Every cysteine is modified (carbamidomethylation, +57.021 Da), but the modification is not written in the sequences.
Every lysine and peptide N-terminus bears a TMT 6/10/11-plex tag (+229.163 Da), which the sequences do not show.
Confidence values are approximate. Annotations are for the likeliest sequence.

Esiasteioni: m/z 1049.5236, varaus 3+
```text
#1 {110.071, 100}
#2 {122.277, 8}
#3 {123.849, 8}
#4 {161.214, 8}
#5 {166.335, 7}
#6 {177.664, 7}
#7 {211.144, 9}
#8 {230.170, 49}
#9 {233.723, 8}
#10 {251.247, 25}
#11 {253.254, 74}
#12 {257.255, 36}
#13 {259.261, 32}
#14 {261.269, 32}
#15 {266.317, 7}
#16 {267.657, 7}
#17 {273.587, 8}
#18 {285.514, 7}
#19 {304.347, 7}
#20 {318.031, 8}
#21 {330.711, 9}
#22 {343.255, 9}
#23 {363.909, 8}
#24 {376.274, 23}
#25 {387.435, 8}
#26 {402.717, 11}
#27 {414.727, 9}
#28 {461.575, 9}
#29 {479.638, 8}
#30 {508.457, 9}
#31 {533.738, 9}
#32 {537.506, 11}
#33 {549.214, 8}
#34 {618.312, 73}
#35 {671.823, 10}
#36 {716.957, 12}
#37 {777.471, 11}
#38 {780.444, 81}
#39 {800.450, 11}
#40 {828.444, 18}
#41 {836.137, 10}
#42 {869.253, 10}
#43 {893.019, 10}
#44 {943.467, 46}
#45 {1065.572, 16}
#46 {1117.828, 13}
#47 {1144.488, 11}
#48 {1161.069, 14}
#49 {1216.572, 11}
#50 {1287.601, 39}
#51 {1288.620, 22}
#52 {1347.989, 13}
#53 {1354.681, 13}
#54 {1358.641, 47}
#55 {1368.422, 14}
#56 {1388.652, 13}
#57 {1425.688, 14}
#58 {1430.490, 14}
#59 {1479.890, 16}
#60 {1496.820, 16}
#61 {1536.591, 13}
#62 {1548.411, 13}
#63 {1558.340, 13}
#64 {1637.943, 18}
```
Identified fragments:
376.27 → y1
780.44 → y5
1065.57 → y8
343.26 → b1
618.31 → b3
828.44 → b5
943.47 → b6
1216.57 → b9
1287.60 → b10
1358.64 → b11
800.45 → a5
110.07 → H immonium
230.17 → intact tag
Proposed sequence: LCDPIDGTDAAHLAECLGLDPSGYK
Match probability: 90%
Runners-up: none in contention
Modified residues: only the fixed ones
Elemental formula: C130[13C]8H218N32[15N]2O45S2
Precursor error: +0.8 ppm
Intensity explained: 43%
Bond coverage: 10 of 24
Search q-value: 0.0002
Species: Mytilus galloprovincialis

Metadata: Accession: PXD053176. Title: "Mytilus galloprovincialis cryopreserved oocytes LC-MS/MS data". Source organism: Mytilus galloprovincialis. Experimental condition: material: oocytes; multiplexed conditions: seawater control, DMSO 1.5 M, ethylene glycol 1.5 M, each cryoprotectant with flash freezing or monitored slow freezing; fraction: 5. Protein cleavage by trypsin. The measurements were made on LTQ Orbitrap Elite.